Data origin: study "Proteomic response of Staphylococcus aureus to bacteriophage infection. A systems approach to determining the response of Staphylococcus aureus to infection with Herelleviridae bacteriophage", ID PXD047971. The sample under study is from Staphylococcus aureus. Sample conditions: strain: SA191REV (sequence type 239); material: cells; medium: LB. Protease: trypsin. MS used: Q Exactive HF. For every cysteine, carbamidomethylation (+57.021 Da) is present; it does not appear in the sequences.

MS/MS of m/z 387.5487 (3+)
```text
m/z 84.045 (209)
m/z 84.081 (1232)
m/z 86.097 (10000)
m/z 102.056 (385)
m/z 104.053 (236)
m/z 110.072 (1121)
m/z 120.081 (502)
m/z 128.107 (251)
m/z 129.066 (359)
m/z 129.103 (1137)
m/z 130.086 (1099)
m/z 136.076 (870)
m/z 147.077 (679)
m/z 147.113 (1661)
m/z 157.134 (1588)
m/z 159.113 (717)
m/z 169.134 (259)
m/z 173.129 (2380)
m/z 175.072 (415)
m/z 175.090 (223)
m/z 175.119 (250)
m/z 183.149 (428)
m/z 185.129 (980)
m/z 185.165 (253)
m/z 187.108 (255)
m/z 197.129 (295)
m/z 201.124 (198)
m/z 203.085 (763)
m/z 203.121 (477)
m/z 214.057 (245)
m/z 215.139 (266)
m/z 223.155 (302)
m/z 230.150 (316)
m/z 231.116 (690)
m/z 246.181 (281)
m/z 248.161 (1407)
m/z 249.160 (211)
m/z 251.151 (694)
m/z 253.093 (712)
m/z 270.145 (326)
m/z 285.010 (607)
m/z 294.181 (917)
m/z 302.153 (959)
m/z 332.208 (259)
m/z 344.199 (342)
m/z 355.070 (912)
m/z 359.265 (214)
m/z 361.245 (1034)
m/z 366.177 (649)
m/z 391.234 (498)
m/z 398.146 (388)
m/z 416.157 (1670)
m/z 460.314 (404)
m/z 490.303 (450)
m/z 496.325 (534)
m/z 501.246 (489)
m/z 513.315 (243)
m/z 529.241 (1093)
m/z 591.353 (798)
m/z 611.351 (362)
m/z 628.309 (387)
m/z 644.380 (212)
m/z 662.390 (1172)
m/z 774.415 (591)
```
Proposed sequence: VSSIYDHLVK
Match confidence: 0.99
Could also be: nothing close
PTMs: none
Error: +0.5 ppm
Explained intensity: 47%
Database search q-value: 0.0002
Stretches of unproven order: V1-S2, S3-I4
Fragment matches: 86.097 -> immonium L/I, 416.157 -> internal YDH, 147.113 -> y1, 84.081 -> immonium K-NH3, 129.103 -> y1-H2O, 110.072 -> immonium H, 130.086 -> y1-NH3, 529.241 -> internal IYDH, 136.076 -> immonium Y, 159.113 -> a2, 366.177 -> internal DHL, 774.415 -> y6, 496.325 -> y4, 611.351 -> y5, 246.181 -> y2, 187.108 -> b2, 359.265 -> y3